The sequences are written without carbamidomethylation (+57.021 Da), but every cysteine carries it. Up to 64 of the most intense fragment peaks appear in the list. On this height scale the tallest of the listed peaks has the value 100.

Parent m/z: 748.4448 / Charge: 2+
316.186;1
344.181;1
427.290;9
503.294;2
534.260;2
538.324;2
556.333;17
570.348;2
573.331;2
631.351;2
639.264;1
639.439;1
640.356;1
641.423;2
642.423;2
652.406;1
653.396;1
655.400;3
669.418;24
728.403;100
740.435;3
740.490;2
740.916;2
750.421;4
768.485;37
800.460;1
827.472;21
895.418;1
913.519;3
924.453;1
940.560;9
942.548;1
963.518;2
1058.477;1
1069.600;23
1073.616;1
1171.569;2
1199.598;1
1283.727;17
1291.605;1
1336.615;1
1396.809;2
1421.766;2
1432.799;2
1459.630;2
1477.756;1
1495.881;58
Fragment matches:
y6+: 728.40
prec+: 1495.88
b6+: 768.49
b5+: 669.42
y9+: 1069.60
y7+: 827.47
b4+: 556.33
y10+: 1283.73
b3+: 427.29
y8+: 940.56
b4-H2O+: 538.32
a6+: 740.49
y4+: 503.29
y5+: 631.35
y11+: 1396.81
a5+: 641.42
int(LK[hydroxyisobutyryl]EL): 570.35
int(K[hydroxyisobutyryl]E-CO): 316.19
int(K[hydroxyisobutyryl]E): 344.18
Candidate: VLK[hydroxyisobutyryl]ELVPQNLTR
Match probability: 90%
Chemical formula: C67H118N18O20; Mass error: -1.3 ppm; Matched intensity: 87%; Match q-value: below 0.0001; Protein match: Unconventional myosin-VIIb (Myo7b, Q99MZ6); Location: 1953-1964; Organism: Mus musculus

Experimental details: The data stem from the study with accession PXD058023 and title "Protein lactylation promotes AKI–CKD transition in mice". The analysed material came from Mus musculus. Conditions of this sample: material: kidney. Digestion protease: trypsin. The mass spectrometer was timsTOF Pro. The software merged each recognised isotope cluster into one peak at charge 1.